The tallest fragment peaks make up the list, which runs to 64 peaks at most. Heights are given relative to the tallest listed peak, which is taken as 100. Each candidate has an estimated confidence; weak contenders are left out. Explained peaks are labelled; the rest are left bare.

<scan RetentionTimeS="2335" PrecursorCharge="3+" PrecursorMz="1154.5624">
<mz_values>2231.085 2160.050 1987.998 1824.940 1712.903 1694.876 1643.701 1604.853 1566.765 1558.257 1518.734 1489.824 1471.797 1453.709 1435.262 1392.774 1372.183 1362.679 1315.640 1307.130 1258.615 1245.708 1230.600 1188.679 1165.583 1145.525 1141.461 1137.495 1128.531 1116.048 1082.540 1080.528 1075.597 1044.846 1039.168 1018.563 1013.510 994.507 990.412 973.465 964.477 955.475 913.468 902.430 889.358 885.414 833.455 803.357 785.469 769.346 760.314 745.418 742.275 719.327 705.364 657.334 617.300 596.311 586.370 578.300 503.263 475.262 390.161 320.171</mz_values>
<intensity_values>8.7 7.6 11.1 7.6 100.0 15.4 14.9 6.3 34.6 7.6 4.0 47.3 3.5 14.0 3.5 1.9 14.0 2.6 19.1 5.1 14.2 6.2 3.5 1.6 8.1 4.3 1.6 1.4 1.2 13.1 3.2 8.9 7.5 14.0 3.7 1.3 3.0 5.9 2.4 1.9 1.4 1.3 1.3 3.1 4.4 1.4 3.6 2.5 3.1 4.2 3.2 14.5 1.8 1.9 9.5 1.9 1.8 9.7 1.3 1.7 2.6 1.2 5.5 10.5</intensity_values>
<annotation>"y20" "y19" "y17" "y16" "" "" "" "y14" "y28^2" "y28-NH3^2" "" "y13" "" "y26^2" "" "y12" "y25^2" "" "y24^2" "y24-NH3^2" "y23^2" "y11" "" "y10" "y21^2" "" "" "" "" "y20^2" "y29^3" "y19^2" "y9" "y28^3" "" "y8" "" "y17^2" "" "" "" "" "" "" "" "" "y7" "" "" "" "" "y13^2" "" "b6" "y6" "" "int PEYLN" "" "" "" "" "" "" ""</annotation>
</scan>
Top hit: SEIPEYLNGEVAGDYGYDPFGLGK[+57.0215]KPENFAK (prob. 85%)
PTMs: carbamidomethylation on K24 | Calculated mass: 3460.6463 Da | Error: +5.5 ppm | Matched intensity: 57% | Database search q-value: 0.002 | Neutral mass: 3460.665 Da

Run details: Organism: Arabidopsis thaliana. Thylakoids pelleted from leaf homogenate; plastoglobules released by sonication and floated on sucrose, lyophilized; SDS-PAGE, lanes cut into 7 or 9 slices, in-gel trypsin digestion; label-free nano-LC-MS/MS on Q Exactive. Experimental condition: strain: Col-0; time: 2.5 weeks growth; medium: soil, 16 hour photoperiod. Digested with trypsin. Which instrument? Q Exactive.